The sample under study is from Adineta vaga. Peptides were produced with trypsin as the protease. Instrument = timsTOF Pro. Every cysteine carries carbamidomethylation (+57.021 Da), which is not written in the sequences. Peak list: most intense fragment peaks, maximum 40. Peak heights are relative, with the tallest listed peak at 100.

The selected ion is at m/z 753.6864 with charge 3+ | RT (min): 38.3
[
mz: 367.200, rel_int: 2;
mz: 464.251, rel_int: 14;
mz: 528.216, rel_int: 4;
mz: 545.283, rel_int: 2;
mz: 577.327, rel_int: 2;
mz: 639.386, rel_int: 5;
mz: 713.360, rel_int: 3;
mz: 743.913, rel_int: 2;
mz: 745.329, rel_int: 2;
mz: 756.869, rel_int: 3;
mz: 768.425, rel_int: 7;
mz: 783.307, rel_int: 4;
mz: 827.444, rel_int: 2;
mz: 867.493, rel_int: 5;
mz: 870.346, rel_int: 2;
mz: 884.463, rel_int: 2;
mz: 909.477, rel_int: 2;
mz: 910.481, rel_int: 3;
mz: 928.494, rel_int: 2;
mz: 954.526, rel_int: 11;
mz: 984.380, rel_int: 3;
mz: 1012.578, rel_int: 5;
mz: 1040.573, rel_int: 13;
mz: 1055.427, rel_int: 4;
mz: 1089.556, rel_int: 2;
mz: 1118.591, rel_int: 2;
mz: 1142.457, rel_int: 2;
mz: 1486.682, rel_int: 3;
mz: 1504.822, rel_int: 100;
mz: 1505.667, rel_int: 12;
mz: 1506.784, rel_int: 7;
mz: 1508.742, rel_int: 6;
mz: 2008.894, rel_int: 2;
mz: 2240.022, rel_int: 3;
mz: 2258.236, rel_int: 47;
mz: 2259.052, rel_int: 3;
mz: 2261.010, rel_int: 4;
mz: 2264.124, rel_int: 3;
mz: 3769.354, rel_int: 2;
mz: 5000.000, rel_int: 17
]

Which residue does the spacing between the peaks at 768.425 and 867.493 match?
The residue mass of valine (V) is 99.068, which matches the gap of 99.068.

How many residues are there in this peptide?
Residue count: 19.

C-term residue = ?
Lysine, i.e. K.

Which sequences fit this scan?
LHDCEQSNASYSVELEHLK
Assignment confidence: 0.99
Other possibilities: -

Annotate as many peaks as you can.
528.216 → b9^2
639.386 → y5
768.425 → y6
783.307 → b6
867.493 → y7
870.346 → b7
954.526 → y8
984.380 → b8
1055.427 → b9
1142.457 → b10
2008.894 → y17

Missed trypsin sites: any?
No site was missed.

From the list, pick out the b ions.
b6, b7, b8, b9 and b10.

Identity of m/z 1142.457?
mz=1142.457; ion=b10; description=the first 10 residues (LHDCEQSNAS), charge 1+

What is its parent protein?
Kinesin light chain (EDS130_LOCUS15015, A0A814H0H5, Adineta ricciae), residues 111 to 129 (not unique: other genes encoding it, 4).